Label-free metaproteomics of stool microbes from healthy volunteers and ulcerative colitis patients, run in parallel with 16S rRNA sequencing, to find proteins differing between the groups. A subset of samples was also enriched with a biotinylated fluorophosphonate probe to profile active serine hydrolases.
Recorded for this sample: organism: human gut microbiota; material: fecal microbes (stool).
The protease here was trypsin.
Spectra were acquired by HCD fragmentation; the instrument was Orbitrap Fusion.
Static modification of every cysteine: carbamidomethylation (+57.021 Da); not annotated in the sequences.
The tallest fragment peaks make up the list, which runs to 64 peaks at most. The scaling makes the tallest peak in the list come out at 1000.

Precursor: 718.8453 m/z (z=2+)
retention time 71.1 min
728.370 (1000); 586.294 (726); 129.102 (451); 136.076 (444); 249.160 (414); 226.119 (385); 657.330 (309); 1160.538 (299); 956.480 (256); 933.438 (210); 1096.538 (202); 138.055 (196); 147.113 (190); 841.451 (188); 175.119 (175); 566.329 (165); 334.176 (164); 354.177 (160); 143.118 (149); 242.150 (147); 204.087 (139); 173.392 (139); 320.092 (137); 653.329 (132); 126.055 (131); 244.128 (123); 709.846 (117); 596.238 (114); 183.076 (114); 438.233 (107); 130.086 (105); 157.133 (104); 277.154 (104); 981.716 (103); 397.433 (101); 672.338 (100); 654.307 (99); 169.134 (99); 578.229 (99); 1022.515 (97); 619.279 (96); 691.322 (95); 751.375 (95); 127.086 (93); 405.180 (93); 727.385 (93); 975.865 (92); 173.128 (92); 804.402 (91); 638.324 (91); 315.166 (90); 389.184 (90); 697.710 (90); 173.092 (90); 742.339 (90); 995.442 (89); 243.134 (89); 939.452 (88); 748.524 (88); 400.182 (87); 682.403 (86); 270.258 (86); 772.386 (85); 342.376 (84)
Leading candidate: LYGM[+15.9949]DIAAPGAGER
ID confidence: 0.99
Mods: oxidation on M4
Chemical formula: C61H97N17O21S
Precursor error: -0.4 ppm
Matched intensity: 49%
Backbone bonds with an ion: 8 of 13
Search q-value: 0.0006
Precursor neutral mass: 1435.676 Da
Stretches of unproven order: L1-Y2, P9-E13
Peak assignments: Y immonium = 136.076; y1 = 175.119; int APG = 226.119; a2 = 249.160; b2 = 277.154; int GM[+15.9949]D = 320.092; b3 = 334.176; b5-H2O = 578.229; y6 = 586.294; b5 = 596.238; y7 = 657.330; prec-H2O 2+ = 709.846; y8 = 728.370; y9 = 841.451; y10-NH3 = 939.452; y10 = 956.480; y12-CH4SO = 1096.538; y12 = 1160.538